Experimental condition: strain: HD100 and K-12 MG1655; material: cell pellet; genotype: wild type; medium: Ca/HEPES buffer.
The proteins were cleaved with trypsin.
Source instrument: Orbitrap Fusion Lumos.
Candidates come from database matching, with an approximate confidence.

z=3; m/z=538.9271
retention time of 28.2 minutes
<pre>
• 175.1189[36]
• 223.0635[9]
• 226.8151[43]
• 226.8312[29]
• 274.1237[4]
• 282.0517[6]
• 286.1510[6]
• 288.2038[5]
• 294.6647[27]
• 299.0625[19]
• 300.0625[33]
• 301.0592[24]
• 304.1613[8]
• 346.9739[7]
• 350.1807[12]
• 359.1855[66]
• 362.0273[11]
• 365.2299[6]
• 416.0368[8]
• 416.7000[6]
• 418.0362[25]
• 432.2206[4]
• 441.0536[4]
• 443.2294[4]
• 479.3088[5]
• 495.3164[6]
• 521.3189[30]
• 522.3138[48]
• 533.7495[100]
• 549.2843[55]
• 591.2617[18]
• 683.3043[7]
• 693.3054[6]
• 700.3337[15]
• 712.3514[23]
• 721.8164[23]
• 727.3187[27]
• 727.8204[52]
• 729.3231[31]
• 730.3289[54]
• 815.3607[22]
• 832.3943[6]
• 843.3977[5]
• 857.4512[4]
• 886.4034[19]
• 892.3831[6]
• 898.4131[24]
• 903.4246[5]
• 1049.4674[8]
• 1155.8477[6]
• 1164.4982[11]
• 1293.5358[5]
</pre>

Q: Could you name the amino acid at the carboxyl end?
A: The residue is arginine (R).

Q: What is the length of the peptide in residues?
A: 10 amino acid residues.

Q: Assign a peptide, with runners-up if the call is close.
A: [TMTpro]-EDYADEQRER
How sure: 99%
Other candidates: none in contention

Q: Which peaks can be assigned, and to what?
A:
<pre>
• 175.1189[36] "y(1)"
• 223.0635[9] "?"
• 226.8151[43] "?"
• 226.8312[29] "?"
• 274.1237[4] "?"
• 282.0517[6] "?"
• 286.1510[6] "y(2)-H2O"
• 288.2038[5] "?"
• 294.6647[27] "y(4)++"
• 299.0625[19] "?"
• 300.0625[33] "?"
• 301.0592[24] "?"
• 304.1613[8] "y(2)"
• 346.9739[7] "?"
• 350.1807[12] "y(5)-H2O++"
• 359.1855[66] "y(5)++"
• 362.0273[11] "?"
• 365.2299[6] "?"
• 416.0368[8] "?"
• 416.7000[6] "y(6)++"
• 418.0362[25] "?"
• 432.2206[4] "?"
• 441.0536[4] "?"
• 443.2294[4] "?"
• 479.3088[5] "?"
• 495.3164[6] "?"
• 521.3189[30] "?"
• 522.3138[48] "?"
• 533.7495[100] "y(8)++"
• 549.2843[55] "b(2)"
• 591.2617[18] "y(9)++"
• 683.3043[7] "?"
• 693.3054[6] "?"
• 700.3337[15] "y(5)-NH3"
• 712.3514[23] "b(3)"
• 721.8164[23] "?"
• 727.3187[27] "?"
• 727.8204[52] "?"
• 729.3231[31] "?"
• 730.3289[54] "?"
• 815.3607[22] "y(6)-NH3"
• 832.3943[6] "y(6)"
• 843.3977[5] "?"
• 857.4512[4] "?"
• 886.4034[19] "y(7)-NH3"
• 892.3831[6] "?"
• 898.4131[24] "b(5)"
• 903.4246[5] "y(7)"
• 1049.4674[8] "y(8)-NH3"
• 1155.8477[6] "?"
• 1164.4982[11] "y(9)-NH3"
• 1293.5358[5] "?"
</pre>